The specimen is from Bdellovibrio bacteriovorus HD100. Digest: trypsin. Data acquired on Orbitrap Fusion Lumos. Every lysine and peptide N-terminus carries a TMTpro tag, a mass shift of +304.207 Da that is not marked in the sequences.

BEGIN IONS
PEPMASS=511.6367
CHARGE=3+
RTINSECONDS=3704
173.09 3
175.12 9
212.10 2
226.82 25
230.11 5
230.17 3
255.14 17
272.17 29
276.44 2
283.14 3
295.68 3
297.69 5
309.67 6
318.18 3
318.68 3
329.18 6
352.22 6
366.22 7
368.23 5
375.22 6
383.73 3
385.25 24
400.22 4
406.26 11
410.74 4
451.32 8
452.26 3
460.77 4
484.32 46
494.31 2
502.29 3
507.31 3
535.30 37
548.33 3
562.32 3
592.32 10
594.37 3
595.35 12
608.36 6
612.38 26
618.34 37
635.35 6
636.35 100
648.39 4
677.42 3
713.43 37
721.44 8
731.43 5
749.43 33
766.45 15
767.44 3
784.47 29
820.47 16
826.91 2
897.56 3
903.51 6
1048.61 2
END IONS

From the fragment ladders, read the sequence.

The precursor ion at m/z 511.6367 carries charge 3+, so its neutral mass is 1531.888 Da.

y series, C-terminal residue first, counted from water plus a proton (19.018):
y1 175.12: +156.10 = R
y2 272.17: +97.05 = P
y3 385.25: +113.08 = L/I
y4 484.32: +99.07 = V
y5 612.38: +128.06 = Q
y6 713.43: +101.05 = T
y7 784.47: +71.04 = A
y8 897.56: +113.09 = L/I
The last y ion falls 635.34 short of MH+, which corresponds to an unread stretch

b ions read from the N-terminal end; the starting point is a proton (1.007):
b1 406.26: +405.25 = T with the terminal +304.21
b2 535.30: +129.04 = E
b3 636.35: +101.05 = T
b4 749.43: +113.08 = L/I
b5 820.47: +71.04 = A

Result: TETIATQVIPR, 1531.889 Da (calculated). The steps do not tell L from I, so the letters chosen there are not shown by the ladders.

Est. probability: 99%
Explained peaks: y1 at 175.12, y2 at 272.17, y3 at 385.25, y4 at 484.32, y5 at 612.38, y6 at 713.43, y7 at 784.47, y8 at 897.56, b1 at 406.26, b2 at 535.30, b3 at 636.35, b4 at 749.43, b5 at 820.47, y2-NH3 at 255.14, y3-NH3 at 368.23, y5-NH3 at 595.35, y7-H2O at 766.45, y7-NH3 at 767.44, y7-H2O^2 at 383.73, b3-H2O at 618.34, b4-H2O at 731.43, b6-H2O at 903.51, a2 at 507.31, a3 at 608.36, a4 at 721.44, int(AT) at 173.09, int(TQ-H2O) at 212.10, int(TQ) at 230.11, int(TQV) at 329.18, int(ATQV) at 400.22